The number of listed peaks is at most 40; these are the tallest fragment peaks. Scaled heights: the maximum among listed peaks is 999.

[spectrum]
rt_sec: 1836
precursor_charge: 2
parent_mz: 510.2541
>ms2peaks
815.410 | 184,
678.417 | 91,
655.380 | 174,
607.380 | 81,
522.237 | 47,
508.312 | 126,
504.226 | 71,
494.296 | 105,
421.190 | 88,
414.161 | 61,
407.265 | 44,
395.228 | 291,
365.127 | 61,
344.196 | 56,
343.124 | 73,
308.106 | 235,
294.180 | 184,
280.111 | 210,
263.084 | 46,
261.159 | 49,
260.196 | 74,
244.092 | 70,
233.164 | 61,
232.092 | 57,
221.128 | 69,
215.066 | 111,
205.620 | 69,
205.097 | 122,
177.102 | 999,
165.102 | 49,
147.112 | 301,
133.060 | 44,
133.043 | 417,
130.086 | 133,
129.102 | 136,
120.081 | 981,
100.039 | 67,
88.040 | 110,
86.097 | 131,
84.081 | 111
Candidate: GFC(+57.02)FITFK, probability 99%
Chemical formula: C50H70N10O11S
Precursor mass error: -1.0 ppm
Intensity explained: 79%
Bond coverage: 6 of 7
Neutral mass: 1018.494 Da
Explained peaks:
  84.081 imm K-17
  86.097 imm L/I
  120.081 imm F
  129.102 y1-18
  130.086 y1-17
  133.043 imm C(cam)
  147.112 y1
  177.102 a2
  205.097 b2
  233.164 internal-FI-28
  261.159 internal-FI
  280.111 internal-FC(+57.02)-28
  294.180 y2
  308.106 internal-FC(+57.02)
  365.127 b3
  395.228 y3
  421.190 internal-C(+57.02)FI
  508.312 y4
  522.237 internal-C(+57.02)FIT
  655.380 y5
  815.410 y6

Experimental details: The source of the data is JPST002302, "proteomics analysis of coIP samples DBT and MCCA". The sample derives from Mus musculus. Conditions of this sample: genotype: wild type; treatment: IgG control pull-down. Proteolytic enzyme: trypsin. Tandem mass spectra were obtained on Q Exactive by means of HCD fragmentation.